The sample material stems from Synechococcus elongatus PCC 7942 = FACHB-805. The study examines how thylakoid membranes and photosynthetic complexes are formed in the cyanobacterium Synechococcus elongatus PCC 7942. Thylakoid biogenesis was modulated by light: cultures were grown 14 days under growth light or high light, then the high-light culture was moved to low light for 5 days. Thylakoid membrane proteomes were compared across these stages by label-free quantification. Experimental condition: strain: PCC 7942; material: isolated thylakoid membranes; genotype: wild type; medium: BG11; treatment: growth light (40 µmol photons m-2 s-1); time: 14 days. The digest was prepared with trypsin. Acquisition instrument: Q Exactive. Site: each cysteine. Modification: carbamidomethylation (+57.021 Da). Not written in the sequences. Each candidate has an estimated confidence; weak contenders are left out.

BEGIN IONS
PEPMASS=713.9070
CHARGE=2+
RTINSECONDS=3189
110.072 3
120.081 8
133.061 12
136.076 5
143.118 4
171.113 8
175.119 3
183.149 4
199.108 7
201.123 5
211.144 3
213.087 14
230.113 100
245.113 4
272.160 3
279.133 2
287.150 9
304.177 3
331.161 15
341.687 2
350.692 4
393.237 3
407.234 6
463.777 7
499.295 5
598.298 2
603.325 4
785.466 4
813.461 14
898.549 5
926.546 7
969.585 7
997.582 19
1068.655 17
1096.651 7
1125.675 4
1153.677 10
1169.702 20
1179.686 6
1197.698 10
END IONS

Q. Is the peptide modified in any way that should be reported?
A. No reportable modification.

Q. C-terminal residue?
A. Asparagine, written N.

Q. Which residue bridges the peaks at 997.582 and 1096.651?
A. Gap of 99.069 observed, consistent with residue mass 99.068 for valine (V).

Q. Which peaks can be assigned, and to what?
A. F immonium (120.08) | y1 (133.06) | int AV-28 (143.12) | int AV (171.11) | int PI-28 (183.15) | int PT (199.11) | int VT (201.12) | int PI (211.14) | y2-17 (213.09) | y2 (230.11) | int AVT (272.16) | b2-17 (287.15) | b2 (304.18) | y3 (331.16) | b6-18(2+) (341.69) | b6(2+) (350.69) | b7(2+) (407.23) | b8(2+) (463.78) | b9(2+) (499.30) | b5 (603.33) | a7 (785.47) | b7 (813.46) | a8 (898.55) | b8 (926.55) | a9 (969.59) | b9 (997.58) | a10 (1068.66) | b10 (1096.65) | a11 (1169.70) | b11-18 (1179.69) | b11 (1197.70)

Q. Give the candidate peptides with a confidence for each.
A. FRPTTPILAVTPN, 0.99

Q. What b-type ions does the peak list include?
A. b2, b5, b6, b7, b8, b9, b10 and b11.

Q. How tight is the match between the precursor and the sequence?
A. By calculation the m/z is 713.9063, which means an error of +1.0 ppm.

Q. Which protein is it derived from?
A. Pyruvate kinase (Synpcc7942_0098, Q31S39), residues 393 to 405.

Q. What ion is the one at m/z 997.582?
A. The ion b9 accounts for m/z 997.582: the first 9 residues (FRPTTPILA), charge 1+.